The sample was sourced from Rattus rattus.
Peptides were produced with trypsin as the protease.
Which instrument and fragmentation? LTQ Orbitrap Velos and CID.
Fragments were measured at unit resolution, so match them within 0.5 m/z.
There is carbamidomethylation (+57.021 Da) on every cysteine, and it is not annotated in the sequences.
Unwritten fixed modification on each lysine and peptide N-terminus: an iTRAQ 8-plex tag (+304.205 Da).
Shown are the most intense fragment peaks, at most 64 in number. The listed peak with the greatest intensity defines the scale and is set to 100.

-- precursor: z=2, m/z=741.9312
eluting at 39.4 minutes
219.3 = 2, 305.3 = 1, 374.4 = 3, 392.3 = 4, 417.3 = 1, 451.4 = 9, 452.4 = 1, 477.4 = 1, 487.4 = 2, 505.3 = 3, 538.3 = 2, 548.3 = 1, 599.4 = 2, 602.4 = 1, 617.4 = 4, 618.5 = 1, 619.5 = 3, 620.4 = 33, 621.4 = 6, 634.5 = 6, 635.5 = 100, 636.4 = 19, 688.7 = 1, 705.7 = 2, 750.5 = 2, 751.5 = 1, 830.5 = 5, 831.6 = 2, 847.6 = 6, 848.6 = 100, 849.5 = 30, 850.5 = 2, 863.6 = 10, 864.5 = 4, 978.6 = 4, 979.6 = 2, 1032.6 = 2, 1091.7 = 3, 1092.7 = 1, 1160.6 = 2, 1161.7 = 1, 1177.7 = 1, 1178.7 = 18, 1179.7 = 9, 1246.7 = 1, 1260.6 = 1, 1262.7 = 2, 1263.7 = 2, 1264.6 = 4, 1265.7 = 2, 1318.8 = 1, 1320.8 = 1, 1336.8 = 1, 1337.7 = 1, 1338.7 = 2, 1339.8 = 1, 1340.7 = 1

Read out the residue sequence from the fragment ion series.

At charge 2+, a precursor m/z of 741.9312 gives a neutral mass of 1481.848 Da.

y ions: C-terminus first, starting mass water plus a proton (19.018):
y1 451.4: +432.4 = K(+304.21)
y3 635.5: +184.1 = a gap, perhaps A + L/I, or P + S
y4 750.5: +115.0 = D
y5 863.6: +113.1 = L/I
y6 978.6: +115.0 = D
y7 1091.7: +113.1 = L/I
Subtracting the last y ion from MH+: 391.2 = S with the terminal +304.21

Starting from a proton (1.007), the b series reads from the N-terminus:
b1 392.3: +391.3 = S with the terminal +304.21
b2 505.3: +113.0 = L/I
b3 620.4: +115.1 = D
b5 848.6: +228.2 = a gap, perhaps D + L/I, or E + V, or M + P, or N + N
b7 1032.6: +184.0 = a gap, perhaps A + L/I, or P + S
Spacing between the final b ion and MH+ minus water: 432.2 = K(+304.21)

Putting the steps together: SLDLD<gap 184.0>K. This is not a full sequence. Read L as L or I.

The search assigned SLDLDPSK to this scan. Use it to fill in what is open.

184.0 Da is PS, whose residues add up to 184.085.
The peptide's calculated mass is 1481.855 Da.

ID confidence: firm, 99%
Ion assignments: 392.3 = b1+, 451.4 = y1+, 452.4 = y1+ M+1, 505.3 = b2+, 617.4 = y3-H2O+, 618.5 = y3-H2O+ M+1, 620.4 = b3+, 621.4 = b3+ M+1, 635.5 = y3+, 636.4 = y3+ M+1, 750.5 = y4+, 751.5 = y4+ M+1, 830.5 = b5-H2O+, 831.6 = b5-H2O+ M+1, 848.6 = b5+, 849.5 = b5+ M+1, 863.6 = y5+, 864.5 = y5+ M+1, 978.6 = y6+, 979.6 = y6+ M+1, 1032.6 = b7+, 1091.7 = y7+, 1092.7 = y7+ M+1